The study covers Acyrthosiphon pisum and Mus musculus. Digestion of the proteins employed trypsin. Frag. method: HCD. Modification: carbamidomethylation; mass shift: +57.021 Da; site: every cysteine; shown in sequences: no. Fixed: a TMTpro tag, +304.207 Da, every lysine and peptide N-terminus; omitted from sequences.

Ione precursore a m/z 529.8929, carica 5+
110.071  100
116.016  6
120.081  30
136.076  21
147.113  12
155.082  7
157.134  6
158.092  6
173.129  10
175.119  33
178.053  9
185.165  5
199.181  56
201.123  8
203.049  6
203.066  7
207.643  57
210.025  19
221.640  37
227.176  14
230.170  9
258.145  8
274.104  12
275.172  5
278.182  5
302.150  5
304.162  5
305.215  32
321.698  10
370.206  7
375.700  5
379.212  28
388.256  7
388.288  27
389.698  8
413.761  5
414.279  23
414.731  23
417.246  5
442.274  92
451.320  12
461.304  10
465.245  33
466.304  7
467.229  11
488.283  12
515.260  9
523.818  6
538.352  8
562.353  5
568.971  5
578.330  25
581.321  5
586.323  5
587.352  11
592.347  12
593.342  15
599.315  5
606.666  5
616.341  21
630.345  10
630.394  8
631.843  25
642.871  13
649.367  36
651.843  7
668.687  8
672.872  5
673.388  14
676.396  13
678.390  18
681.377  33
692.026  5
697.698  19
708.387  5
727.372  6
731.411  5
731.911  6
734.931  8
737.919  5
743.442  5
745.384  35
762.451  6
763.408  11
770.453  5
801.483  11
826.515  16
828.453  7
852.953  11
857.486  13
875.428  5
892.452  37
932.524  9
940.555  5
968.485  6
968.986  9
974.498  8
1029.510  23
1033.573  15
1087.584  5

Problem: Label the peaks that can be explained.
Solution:
175.119,y1+ +R
304.162,y2+ +E
417.246,y3+ +I
488.283,y4+ +A
616.341,y5+ +Q
745.384,y6+ +E
892.452,y7+ +F
1029.510,y8+ +H
515.260,y8++
731.411,y9++ +K
852.953,y11++ +NE
568.971,y11+++
606.666,y12+++ +I
630.345,y13+++ +A
668.687,y14+++ +D
697.698,y15+++ +S
442.274,b1+ +H
221.640,b1++
278.182,b2++ +L
321.698,b3++ +S
379.212,b4++ +D
828.453,b5+ +A
414.731,b5++
158.092,y1-NH3+
599.315,y5-NH3+
727.372,y6-H2O+
875.428,y7-NH3+
370.206,b4-H2O++
414.279,a1+
173.129,int. LS-CO
201.123,int. LS
203.066,int. SD
274.104,int. SDA
562.353,int. EK
676.396,int. NEK
110.071,imm H
120.081,imm F
305.215,cleaved tag
731.911,y9++ isotope

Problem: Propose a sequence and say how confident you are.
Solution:
* HLSDAINEKHFEQAIER, probability 0.99

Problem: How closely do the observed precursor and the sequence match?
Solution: Compared with the calculated m/z (529.8916), the error amounts to +2.4 ppm.

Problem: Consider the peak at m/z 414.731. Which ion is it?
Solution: Peak at m/z 414.731, assigned b5++: the first 5 residues (HLSDA), charge 2+.

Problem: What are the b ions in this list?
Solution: b1, b2, b3, b4 and b5.

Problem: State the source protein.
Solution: Mitochondrial inner membrane m-AAA protease component AFG3L2 (Afg3l2, Q8JZQ2, Mus musculus), residues 534 to 550.